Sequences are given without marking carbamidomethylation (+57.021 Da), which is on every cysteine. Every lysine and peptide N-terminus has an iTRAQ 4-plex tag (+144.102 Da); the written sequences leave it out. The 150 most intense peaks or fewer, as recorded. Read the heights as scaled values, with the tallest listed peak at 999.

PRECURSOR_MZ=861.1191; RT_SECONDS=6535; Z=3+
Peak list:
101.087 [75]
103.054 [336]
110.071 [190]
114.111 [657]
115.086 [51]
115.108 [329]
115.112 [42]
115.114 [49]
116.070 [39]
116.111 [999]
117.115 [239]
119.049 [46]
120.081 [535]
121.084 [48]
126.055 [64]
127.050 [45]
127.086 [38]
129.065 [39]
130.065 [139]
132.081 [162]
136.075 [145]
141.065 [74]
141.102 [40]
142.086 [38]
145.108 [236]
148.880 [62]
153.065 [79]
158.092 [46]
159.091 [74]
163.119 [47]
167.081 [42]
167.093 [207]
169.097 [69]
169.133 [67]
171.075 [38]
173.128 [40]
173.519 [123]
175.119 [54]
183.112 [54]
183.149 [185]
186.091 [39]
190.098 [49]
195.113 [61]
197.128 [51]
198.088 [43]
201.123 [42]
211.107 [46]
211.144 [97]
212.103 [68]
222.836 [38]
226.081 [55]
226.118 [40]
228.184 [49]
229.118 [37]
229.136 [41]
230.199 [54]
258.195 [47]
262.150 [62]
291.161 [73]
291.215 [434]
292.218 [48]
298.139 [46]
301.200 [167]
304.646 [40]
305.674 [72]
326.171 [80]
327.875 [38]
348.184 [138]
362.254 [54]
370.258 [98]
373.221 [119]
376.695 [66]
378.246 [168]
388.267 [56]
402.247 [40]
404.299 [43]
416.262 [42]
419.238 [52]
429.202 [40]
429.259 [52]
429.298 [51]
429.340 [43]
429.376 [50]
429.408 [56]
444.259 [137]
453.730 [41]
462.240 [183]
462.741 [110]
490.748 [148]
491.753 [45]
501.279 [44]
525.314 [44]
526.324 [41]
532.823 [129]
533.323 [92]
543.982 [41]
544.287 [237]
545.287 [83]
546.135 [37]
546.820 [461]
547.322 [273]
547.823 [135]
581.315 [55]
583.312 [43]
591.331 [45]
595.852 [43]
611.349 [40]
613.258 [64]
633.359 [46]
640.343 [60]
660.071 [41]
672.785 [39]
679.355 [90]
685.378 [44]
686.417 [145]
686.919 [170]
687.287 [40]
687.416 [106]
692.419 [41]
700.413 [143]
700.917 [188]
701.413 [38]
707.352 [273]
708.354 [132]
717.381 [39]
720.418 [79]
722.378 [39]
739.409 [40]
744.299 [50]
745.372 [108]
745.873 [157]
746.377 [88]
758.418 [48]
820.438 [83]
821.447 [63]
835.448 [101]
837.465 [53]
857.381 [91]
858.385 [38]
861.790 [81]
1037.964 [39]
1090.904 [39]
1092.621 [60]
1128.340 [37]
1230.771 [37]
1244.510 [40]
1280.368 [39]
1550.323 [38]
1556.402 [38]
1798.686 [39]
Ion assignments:
* 175.119 = y1 +R
* 613.258 = y4 +MCF
* 744.299 = y5 +M
* 857.381 = y6 +L
* 429.202 = y6^2
* 745.372 = y12^2
* 258.195 = b1 +L
* 373.221 = b2 +D
* 544.287 = b4 +GN
* 707.352 = b5 +Y
* 820.438 = b6 +L
* 1092.621 = b7 +K
* 546.820 = b7^2
* 700.413 = b10^2 +PPI
* 158.092 = y1-17
* 230.199 = a1
* 402.247 = a3
* 679.355 = a5
* 326.171 = PLD internal
* 633.359 = PPIPLD internal
* 120.081 = imm F
* 136.075 = imm Y
* 145.108 = tag ion
* 114.111 = tag reporter
* 115.108 = tag reporter
* 115.112 = tag reporter
* 115.114 = tag reporter
* 116.111 = tag reporter
* 117.115 = tag reporter
* 121.084 = imm F iso1
* 545.287 = b4 iso1
* 547.322 = b7^2 iso1
* 547.823 = b7^2 iso2
* 700.917 = b10^2 iso1
* 701.413 = b10^2 iso2
* 708.354 = b5 iso1
* 745.873 = y12^2 iso1
* 746.377 = y12^2 iso2
* 821.447 = b6 iso1
* 858.385 = y6 iso1
Best match: LDGNYLKPPIPLDLMMCFR - 99%
Theoretical neutral mass: 2580.3510 Da
Precursor error: -6.0 ppm
Explained intensity: 45%
Backbone bonds with an ion: 11 of 18
Source protein: Prolargin (PRELP, P51888)
Protein positions: 357-375
Observed mass: 2580.335 Da

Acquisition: Taxonomy: Homo sapiens. Recorded for this sample: material: brain vessel tissue; groups in itraq mix: control and three intracranial aneurysm subgroups (pooled). The sample was digested using trypsin. Setup: LTQ Orbitrap, HCD.